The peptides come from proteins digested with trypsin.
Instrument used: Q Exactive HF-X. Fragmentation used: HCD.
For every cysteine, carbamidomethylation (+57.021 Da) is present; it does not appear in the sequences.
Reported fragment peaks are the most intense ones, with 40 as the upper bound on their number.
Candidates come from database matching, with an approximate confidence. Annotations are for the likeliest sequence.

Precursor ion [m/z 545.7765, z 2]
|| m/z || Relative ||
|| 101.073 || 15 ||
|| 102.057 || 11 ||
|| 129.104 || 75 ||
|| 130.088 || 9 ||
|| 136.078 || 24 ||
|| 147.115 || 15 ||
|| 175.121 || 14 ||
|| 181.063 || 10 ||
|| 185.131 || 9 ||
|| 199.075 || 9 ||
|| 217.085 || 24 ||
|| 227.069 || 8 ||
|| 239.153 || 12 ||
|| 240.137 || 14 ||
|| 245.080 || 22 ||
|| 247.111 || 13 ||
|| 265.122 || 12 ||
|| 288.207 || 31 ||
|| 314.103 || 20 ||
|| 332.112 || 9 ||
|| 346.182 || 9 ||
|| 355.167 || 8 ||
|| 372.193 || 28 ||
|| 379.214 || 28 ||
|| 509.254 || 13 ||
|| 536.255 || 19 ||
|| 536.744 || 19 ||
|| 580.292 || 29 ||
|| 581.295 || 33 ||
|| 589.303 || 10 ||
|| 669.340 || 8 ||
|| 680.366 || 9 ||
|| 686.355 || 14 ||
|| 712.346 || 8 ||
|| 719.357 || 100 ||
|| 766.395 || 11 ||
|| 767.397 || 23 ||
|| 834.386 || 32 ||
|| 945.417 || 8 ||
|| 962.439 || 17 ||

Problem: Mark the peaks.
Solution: y1 +R 175.121, y3 +FG 379.214, y7 719.357, y8 +D 834.386, y9 +Q 962.439, b3 +KQD 372.193, y9-NH3 945.417, b2-H2O 239.153, b2-NH3 240.137, b3-NH3 355.167, Imm-Q 101.073

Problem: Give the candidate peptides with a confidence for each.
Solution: KQDPAGDFGR
Estimated probability: 0.99

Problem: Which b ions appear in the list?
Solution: b3.